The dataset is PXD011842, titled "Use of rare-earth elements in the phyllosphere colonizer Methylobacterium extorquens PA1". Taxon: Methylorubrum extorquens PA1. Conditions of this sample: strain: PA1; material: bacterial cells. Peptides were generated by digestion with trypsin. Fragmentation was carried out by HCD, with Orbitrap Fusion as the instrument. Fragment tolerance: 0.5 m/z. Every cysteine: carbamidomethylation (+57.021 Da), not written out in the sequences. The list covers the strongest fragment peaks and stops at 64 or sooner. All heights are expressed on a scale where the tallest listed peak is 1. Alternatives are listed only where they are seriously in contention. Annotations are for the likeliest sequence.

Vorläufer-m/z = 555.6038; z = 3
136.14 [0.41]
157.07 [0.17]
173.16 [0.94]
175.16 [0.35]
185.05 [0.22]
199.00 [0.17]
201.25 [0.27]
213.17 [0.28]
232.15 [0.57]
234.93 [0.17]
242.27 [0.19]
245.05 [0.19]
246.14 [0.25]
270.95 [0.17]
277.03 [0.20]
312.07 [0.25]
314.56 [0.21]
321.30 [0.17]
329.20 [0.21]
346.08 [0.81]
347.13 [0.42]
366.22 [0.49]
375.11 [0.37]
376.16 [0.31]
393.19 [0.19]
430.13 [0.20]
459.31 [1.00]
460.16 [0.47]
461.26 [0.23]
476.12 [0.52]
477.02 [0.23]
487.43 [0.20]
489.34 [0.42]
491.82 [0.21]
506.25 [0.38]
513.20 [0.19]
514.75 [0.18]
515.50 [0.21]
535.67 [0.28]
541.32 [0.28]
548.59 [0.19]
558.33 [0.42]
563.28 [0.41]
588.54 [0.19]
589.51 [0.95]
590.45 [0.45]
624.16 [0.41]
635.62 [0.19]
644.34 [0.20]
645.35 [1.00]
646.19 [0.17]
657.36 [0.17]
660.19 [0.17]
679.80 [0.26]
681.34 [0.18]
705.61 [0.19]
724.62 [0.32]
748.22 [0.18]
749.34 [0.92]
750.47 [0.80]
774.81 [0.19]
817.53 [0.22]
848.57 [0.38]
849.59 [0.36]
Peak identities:
ion	m/z
y1	175.16
y2	232.15
y4	476.12
y5	589.51
y6	749.34
y7	848.57
b2	201.25
b3	329.20
b5	541.32
b7	817.53
y1-H2O	157.07
a2	173.16
Y immonium	136.14
y4 iso1	477.02
y5 iso1	590.45
Proposed peptide: SIQPDYLVCLEDGR [0.99]
Monoisotopic mass: 1663.7876 Da
Share of listed intensity explained: 31%
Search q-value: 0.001